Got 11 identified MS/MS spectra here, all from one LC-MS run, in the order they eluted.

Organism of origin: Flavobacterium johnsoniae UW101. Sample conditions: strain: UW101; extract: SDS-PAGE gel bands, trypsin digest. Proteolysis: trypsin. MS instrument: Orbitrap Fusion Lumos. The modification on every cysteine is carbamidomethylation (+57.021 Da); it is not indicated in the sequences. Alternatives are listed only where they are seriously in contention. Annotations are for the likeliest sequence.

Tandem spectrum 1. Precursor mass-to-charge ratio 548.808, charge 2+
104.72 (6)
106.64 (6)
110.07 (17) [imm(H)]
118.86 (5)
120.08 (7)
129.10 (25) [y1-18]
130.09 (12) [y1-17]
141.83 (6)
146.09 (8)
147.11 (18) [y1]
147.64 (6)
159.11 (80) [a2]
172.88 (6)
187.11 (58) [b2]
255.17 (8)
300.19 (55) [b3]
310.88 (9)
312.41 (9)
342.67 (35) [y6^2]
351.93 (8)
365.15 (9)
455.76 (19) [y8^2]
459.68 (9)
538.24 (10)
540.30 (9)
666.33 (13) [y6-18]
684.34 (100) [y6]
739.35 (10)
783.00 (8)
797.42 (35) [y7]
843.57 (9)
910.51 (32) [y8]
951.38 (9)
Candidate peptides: {"SVLIHSQNAK": "90%"}
Formula: C47H81N15O15
Cleavages seen: 4 of 9
Protein match: 4Fe-4S ferredoxin, iron-sulfur binding domain protein (Fjoh_0902, A5FLH7)
Protein positions: 34-43

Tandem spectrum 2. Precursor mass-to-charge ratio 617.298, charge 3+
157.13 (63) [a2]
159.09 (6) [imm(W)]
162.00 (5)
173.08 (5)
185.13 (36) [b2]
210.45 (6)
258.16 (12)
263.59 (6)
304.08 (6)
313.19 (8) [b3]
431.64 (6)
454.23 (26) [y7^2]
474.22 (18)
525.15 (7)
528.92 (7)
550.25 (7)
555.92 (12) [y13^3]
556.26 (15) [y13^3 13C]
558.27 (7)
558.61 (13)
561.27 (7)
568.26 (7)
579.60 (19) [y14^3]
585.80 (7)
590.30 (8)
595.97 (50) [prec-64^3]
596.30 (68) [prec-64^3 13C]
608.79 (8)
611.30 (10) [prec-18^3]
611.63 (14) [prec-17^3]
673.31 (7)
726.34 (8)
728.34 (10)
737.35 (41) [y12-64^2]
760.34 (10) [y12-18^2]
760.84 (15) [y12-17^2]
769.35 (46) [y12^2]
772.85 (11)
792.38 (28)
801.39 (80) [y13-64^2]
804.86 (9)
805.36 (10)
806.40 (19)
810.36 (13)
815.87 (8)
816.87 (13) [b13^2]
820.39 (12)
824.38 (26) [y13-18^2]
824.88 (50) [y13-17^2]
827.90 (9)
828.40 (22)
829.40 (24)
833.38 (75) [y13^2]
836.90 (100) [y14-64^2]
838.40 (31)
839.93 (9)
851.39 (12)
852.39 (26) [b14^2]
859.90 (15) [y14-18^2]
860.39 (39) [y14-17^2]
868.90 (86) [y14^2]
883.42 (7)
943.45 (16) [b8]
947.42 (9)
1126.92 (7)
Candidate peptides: {"LAQSEREEAWREM(ox)AK": "90%"}
Formula: C77H124N24O27S
Cleavages seen: 6 of 14
Protein match: histidine kinase (Fjoh_0937, A5FLF8)
Protein positions: 246-260

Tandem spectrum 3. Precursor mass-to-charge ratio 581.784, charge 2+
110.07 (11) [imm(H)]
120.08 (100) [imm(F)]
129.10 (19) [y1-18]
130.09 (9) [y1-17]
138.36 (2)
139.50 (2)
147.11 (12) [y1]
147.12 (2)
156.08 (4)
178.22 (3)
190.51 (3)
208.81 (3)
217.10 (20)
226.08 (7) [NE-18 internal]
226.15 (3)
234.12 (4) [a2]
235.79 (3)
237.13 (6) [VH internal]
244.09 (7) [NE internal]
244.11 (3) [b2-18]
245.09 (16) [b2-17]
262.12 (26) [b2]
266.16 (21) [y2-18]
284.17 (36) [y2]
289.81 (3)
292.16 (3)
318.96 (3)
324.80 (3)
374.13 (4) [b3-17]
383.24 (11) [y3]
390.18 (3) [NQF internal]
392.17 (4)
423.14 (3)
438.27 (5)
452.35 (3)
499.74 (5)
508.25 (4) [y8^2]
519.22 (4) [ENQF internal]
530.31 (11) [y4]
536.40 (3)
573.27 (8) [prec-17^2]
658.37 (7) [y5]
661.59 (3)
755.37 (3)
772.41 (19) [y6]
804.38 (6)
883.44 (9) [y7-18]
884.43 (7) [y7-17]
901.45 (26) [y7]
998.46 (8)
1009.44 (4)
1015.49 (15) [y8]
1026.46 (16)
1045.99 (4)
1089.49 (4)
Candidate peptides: {"FNENQFVHK": "99%"}
Formula: C53H75N15O15
Cleavages seen: 8 of 8
Protein match: Secretion protein HlyD family protein (Fjoh_1354, A5FK85)
Protein positions: 71-79

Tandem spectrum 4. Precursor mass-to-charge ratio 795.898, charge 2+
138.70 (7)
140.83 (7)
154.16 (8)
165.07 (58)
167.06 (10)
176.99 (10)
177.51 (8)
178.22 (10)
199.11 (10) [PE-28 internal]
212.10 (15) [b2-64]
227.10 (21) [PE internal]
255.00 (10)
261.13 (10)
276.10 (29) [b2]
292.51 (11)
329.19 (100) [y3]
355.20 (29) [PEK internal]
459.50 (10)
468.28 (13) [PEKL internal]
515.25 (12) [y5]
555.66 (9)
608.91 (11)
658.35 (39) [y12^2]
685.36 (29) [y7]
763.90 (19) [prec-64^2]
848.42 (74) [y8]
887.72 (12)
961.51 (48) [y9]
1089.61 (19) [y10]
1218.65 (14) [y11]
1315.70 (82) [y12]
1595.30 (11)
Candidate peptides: {"M(ox)QPEKLYVAADGPR": "99%"}
Formula: C69H111N19O22S
Cleavages seen: 8 of 13
Protein match: Nucleotide-diphospho-sugar transferase (Fjoh_2514, A5FGX6)
Protein positions: 31-44

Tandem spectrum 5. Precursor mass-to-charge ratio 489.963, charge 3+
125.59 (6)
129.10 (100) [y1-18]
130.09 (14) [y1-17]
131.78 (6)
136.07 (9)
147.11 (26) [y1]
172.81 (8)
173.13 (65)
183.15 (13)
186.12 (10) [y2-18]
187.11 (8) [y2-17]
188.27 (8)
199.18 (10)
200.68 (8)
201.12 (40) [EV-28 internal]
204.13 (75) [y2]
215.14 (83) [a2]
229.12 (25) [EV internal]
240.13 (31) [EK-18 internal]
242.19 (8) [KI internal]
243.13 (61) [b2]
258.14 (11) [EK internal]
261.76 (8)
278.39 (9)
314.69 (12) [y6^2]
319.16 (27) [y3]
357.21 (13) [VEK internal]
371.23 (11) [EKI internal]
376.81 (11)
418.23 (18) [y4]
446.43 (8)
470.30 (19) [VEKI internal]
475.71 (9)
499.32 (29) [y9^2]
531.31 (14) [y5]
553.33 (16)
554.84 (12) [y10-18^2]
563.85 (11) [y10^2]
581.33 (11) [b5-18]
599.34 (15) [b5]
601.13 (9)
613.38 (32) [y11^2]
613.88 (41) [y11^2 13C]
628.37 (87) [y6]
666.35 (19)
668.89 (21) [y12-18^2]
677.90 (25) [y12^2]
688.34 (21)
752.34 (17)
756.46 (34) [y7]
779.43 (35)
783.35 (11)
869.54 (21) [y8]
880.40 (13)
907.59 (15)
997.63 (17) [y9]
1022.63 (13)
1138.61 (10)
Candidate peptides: {"LEVEKIKPLVDGK": "99%"}
Formula: C67H118N16O20
Cleavages seen: 12 of 12
Protein match: Efflux transporter, RND family, MFP subunit (Fjoh_3228, A5FEW7)
Protein positions: 128-140

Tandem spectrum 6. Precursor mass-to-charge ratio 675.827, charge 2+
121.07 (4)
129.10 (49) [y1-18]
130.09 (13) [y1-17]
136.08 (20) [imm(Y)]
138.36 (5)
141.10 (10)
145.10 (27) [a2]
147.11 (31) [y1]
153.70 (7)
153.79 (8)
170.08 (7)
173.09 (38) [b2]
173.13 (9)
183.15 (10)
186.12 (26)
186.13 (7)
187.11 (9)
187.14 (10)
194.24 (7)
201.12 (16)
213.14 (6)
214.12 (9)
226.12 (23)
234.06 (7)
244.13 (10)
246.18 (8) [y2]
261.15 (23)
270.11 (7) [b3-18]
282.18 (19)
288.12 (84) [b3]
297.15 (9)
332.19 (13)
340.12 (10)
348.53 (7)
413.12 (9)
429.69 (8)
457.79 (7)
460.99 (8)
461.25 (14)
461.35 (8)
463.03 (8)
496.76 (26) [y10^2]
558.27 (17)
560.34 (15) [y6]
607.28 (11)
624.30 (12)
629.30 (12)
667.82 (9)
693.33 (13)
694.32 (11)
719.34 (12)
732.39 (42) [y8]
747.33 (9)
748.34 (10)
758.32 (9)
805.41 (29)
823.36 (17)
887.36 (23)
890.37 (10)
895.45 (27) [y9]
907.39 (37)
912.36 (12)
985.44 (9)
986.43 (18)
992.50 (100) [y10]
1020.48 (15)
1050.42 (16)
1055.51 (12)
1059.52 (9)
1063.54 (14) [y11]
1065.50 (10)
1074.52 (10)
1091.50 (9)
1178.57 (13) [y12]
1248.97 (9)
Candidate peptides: {"TADAPYGDGSGIVK": "99%"}
Formula: C58H91N15O22
Cleavages seen: 8 of 13
Protein match: Candidate beta-glycosidase Glycoside hydrolase family 16 (Fjoh_2434, A5FH59)
Protein positions: 47-60

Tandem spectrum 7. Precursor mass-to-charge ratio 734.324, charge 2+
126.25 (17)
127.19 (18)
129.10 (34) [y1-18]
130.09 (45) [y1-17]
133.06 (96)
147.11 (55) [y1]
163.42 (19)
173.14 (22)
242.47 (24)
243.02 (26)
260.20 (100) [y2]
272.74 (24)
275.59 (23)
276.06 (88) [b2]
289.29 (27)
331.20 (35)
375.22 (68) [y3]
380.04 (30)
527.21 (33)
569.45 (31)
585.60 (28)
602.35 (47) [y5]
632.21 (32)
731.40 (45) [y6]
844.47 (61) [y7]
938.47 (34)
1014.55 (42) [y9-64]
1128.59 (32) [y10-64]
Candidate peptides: {"DCNSM(ox)LENIDIK": "99%"}
Formula: C58H98N16O24S2
Cleavages seen: 7 of 11
Protein match: RagB/SusD domain protein (Fjoh_4094, A5FCG9)
Protein positions: 130-141

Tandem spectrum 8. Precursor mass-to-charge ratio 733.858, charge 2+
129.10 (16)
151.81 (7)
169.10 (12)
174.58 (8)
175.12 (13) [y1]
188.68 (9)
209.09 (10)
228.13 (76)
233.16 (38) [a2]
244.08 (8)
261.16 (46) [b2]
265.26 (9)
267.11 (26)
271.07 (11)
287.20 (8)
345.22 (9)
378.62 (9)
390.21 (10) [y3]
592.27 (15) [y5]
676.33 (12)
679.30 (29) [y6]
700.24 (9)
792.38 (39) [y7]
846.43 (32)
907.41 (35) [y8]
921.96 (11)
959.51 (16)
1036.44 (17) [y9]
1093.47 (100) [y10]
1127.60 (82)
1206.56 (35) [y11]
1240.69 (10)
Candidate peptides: {"LFIGEDLSSDNTR": "99%"}
Formula: C62H99N17O24
Cleavages seen: 9 of 12
Protein match: Candidate beta-D-/alpha-L glycosyltransferase Glycosyltransferase family 2 (Fjoh_0318, A5FN69)
Protein positions: 40-52

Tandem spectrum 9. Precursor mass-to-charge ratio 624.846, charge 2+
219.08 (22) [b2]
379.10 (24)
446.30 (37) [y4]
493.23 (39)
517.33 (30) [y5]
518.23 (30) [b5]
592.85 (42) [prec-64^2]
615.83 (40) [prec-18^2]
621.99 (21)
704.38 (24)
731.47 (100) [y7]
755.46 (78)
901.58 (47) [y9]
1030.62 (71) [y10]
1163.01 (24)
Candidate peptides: {"AM(ox)EGITIASLVK": "90%"}
Formula: C54H97N13O18S
Cleavages seen: 5 of 11
Protein match: Transcriptional regulator, BadM/Rrf2 family (Fjoh_1888, A5FIP3)
Protein positions: 125-136

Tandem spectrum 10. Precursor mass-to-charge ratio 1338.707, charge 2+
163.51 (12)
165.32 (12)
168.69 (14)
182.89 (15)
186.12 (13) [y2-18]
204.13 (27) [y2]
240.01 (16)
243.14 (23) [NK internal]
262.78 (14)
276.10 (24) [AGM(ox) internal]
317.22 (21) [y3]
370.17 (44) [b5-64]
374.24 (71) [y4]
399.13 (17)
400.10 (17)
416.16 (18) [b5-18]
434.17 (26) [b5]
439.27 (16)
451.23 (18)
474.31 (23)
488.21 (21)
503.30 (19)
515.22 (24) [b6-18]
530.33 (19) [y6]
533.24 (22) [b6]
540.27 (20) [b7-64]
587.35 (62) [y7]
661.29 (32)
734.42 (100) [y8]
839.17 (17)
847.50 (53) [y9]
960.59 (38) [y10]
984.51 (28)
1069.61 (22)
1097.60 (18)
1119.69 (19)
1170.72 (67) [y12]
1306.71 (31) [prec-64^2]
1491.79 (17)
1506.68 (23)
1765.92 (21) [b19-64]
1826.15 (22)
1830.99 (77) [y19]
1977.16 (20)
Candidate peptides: {"SAGM(ox)AVANKPGGTSFNPLLIFGGVGLGK": "90%"}
Formula: C120H194N32O35S
Cleavages seen: 12 of 27
Protein match: Chromosomal replication initiator protein DnaA (dnaA, A5FP28)
Protein positions: 159-186

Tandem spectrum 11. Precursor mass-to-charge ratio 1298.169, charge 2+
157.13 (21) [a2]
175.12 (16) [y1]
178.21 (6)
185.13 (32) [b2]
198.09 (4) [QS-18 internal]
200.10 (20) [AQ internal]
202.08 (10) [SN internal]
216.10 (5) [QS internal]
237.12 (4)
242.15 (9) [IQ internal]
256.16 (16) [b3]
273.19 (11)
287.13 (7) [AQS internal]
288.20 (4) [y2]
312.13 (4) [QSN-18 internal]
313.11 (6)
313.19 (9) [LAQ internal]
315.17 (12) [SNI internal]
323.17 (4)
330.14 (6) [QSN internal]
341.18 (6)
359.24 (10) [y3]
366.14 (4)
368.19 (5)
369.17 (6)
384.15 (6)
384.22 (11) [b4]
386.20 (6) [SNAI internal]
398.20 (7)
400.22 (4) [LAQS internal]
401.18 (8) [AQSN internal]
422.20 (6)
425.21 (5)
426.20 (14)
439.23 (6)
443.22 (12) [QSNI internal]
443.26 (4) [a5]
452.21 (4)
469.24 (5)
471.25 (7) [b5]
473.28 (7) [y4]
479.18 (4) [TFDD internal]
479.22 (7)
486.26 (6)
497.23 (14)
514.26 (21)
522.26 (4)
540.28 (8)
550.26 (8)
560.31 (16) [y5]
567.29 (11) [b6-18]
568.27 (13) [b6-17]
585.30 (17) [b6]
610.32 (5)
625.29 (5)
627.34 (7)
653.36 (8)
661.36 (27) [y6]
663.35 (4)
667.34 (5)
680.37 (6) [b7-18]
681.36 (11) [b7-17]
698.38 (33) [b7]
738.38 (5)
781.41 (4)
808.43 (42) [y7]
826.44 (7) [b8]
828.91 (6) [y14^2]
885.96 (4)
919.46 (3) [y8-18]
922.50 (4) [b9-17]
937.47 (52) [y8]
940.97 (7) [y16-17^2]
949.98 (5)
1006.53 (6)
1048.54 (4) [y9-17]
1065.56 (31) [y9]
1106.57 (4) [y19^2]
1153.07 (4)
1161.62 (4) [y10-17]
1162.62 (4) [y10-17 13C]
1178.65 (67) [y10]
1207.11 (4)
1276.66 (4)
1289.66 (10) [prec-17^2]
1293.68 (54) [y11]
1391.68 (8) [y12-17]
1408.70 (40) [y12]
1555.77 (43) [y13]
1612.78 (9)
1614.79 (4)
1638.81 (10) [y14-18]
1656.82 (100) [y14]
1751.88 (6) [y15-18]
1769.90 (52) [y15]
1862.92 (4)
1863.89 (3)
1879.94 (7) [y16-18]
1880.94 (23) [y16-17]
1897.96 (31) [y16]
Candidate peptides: {"ALAQSNIQITFDDLKEFTSNAIR": "99%"}
Formula: C114H183N31O38
Cleavages seen: 21 of 22
Protein match: Trigger factor, N-terminal domain protein (Fjoh_1701, A5FJ86)
Protein positions: 349-371